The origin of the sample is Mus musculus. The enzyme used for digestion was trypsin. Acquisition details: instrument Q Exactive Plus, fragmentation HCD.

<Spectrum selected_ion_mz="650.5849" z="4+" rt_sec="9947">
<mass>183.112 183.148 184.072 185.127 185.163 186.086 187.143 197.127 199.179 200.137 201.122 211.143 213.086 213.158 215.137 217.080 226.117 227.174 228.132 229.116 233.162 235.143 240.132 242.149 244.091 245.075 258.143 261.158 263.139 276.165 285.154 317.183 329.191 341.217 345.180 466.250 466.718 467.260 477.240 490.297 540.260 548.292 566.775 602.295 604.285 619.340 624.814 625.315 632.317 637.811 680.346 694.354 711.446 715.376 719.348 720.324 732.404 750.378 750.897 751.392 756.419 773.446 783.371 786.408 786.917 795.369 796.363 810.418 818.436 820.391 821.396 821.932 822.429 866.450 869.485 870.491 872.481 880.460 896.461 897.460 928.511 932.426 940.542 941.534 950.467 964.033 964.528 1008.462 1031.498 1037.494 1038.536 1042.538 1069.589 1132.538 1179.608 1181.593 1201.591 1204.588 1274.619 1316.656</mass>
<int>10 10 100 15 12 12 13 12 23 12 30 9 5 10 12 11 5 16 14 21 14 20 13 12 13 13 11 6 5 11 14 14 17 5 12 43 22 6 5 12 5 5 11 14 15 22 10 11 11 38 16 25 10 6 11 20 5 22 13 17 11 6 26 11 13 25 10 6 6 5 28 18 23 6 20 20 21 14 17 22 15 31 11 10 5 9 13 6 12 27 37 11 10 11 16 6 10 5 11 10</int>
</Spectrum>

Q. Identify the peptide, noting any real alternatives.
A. GSLDQLDEVAALIAATVHDVDHPGR
Confidence: near certain

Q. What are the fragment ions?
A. {"240.13": "b3-H2O", "242.15": "VAA internal", "258.14": "b3", "329.19": "y3", "466.25": "y4", "466.72": "y8(2+)", "548.29": "y16(3+)", "566.78": "y10(2+)", "602.30": "y11(2+)", "637.81": "y12(2+)", "680.35": "y6", "694.35": "y13(2+)", "750.90": "y14(2+)", "751.39": "y14(2+)+i", "786.41": "y15(2+)", "786.92": "y15(2+)+i", "795.37": "y7", "821.93": "y16(2+)", "822.43": "y16(2+)+i", "932.43": "y8", "1031.50": "y9", "1132.54": "y10", "1204.59": "b24-NH3(2+)", "1274.62": "y12"}